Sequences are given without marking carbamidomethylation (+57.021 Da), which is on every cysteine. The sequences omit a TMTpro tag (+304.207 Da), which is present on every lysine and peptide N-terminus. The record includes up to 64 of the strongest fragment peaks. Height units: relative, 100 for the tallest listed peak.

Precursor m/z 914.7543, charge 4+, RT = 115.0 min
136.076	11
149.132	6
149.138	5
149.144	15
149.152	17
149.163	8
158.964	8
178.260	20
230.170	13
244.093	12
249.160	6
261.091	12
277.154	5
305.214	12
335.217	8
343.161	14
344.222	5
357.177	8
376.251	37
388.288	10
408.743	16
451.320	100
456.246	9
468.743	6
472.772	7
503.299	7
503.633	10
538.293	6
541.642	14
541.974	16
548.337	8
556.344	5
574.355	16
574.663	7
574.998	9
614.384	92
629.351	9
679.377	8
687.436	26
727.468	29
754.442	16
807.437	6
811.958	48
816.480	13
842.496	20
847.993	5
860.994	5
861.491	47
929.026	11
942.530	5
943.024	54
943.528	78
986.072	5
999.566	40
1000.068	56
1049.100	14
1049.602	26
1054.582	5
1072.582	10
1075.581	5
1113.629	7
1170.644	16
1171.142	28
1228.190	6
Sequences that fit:
1. APTIEQMKDVYIVQDLMETDLYK	0.99
Modifications: only the fixed ones
Molecular formula: C146[13C]21H270N30[15N]6O49S2
Calculated mass: 3654.9710 Da
Precursor error: +4.7 ppm
Intensity explained: 77%
Precursor neutral mass: 3654.988 Da
Order not fixed by the main ion series: P2-T3, Q6-M7, Q14-D15, L16-M17, E18-T19
Peak assignments:
Imm-Y: 136.076
internal QD: 244.093
internal YI-CO: 249.160
internal ME: 261.091
internal YI: 277.154
intact tag: 305.214
internal VQD: 343.161
internal QDL: 357.177
b(1)+: 376.251
y(1)+: 451.320
internal IVQD: 456.246
internal KD: 548.337
b(3)-H2O+: 556.344
b(3)+: 574.355
y(2)+: 614.384
internal MKD: 679.377
b(4)+: 687.436
y(3)+: 727.468
b(8)++: 754.442
internal QMKD: 807.437
b(9)++: 811.958
b(5)+: 816.480
y(4)+: 842.496
b(10)++: 861.491
b(11)++: 943.024
b(11)++ 13C: 943.528
b(12)++: 999.566
b(12)++ 13C: 1000.068
b(13)++: 1049.100
b(13)++ 13C: 1049.602
y(6)-H2O+: 1054.582
y(6)+: 1072.582
b(7)+: 1075.581
b(15)++: 1170.644
b(15)++ 13C: 1171.142

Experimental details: Taxon: Mus musculus. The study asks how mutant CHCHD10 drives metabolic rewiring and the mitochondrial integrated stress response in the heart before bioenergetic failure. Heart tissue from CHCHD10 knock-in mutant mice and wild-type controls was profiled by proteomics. Proteins were digested with trypsin. Instrument: Orbitrap Fusion Lumos; fragmentation: HCD.